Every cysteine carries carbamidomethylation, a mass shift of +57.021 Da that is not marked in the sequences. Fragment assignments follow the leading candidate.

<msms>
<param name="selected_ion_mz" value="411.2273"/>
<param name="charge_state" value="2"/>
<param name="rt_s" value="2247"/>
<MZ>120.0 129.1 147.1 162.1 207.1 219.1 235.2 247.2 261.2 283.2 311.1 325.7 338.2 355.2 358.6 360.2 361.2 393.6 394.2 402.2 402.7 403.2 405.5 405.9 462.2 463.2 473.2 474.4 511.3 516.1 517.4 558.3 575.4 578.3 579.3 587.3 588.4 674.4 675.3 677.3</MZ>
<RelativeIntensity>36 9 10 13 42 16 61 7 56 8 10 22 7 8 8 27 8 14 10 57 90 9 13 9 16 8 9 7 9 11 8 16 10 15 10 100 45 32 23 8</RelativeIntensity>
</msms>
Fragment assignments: 129.1 [y1-H2O], 147.1 [y1], 207.1 [a2], 235.2 [b2], 261.2 [y3], 360.2 [y4], 361.2 [y4 M+1], 402.2 [precursor-H2O^2], 462.2 [b4], 473.2 [y5], 587.3 [y6], 588.4 [y6 M+1], 674.4 [y7]
Top candidate: FSNLVGGK (prob. 0.99)
Modifications: none
Chemical formula: C37H60N10O11
Monoisotopic mass: 820.4443 Da
Error: -5.2 ppm
Share of listed intensity explained: 54%
Organism: Prymnesium parvum
Order not fixed by the main ion series: none

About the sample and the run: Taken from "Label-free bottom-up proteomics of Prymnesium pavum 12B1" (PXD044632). Sample species: Prymnesium parvum. Sample conditions: strain: 12B1; material: lyophilized cell pellet; extract: tryptic peptides (urea/SDS lysate). Enzyme used for proteolysis: trypsin. Recorded with CID fragmentation (instrument: Orbitrap Fusion). The fragment scans are low resolution (about ±0.5 m/z).